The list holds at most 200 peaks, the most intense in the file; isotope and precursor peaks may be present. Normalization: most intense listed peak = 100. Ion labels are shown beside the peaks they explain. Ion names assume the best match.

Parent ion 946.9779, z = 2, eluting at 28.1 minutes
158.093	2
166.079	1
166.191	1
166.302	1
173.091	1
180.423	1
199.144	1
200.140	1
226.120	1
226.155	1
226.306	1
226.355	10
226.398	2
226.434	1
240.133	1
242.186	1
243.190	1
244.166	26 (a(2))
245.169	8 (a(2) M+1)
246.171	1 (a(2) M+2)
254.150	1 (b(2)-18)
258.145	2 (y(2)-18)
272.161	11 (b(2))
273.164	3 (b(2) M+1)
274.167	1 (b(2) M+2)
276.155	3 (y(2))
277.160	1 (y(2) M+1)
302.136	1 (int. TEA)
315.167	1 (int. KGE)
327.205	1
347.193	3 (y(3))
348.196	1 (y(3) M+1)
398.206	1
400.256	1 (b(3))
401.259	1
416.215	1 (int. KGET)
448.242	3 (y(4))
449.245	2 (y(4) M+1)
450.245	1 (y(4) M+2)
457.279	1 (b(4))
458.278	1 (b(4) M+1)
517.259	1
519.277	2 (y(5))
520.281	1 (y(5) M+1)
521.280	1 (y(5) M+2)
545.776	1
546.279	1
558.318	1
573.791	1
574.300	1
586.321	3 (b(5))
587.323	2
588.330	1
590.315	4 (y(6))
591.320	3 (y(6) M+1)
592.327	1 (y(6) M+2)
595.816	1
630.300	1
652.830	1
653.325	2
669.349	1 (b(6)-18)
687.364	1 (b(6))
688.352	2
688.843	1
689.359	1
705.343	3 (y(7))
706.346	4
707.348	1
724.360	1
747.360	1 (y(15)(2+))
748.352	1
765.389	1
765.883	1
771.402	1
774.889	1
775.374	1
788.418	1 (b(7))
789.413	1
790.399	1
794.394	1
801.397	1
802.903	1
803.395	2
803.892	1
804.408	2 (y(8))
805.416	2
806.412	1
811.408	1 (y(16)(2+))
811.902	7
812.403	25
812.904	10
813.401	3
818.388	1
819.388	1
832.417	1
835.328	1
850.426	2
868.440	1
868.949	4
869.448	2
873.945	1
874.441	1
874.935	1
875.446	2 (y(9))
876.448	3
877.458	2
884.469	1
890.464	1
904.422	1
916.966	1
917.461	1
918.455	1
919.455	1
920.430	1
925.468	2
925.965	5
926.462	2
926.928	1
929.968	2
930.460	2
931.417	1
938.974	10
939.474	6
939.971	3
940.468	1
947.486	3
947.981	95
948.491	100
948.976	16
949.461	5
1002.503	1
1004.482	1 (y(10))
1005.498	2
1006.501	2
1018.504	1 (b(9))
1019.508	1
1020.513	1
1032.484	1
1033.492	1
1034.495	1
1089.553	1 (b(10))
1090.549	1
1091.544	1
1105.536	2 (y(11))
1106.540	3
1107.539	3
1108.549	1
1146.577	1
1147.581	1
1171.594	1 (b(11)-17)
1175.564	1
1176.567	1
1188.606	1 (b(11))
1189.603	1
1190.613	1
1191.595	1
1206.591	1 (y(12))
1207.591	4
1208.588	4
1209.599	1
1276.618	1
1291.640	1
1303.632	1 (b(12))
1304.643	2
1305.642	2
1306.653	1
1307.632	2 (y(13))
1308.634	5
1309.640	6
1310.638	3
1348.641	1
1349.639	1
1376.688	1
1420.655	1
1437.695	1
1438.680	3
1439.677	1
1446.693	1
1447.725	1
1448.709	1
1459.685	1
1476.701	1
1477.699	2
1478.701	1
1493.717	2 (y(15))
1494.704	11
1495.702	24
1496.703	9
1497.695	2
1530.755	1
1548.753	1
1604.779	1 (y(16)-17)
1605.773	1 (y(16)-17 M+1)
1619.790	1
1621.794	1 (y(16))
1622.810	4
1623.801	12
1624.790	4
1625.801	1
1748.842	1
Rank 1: (cam)-TLKGETTTEAVDAATAEK
How sure: 70%
Neutral mass: 1891.941 Da

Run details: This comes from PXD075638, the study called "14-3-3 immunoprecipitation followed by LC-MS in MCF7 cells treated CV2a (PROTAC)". Biological source: Homo sapiens. Sample details: strain: MCF7; material: cells; extract: pan-14-3-3 immunoprecipitation. Proteins were digested with trypsin. The measurements used Orbitrap Exploris 480 as the mass spectrometer and HCD for fragmentation.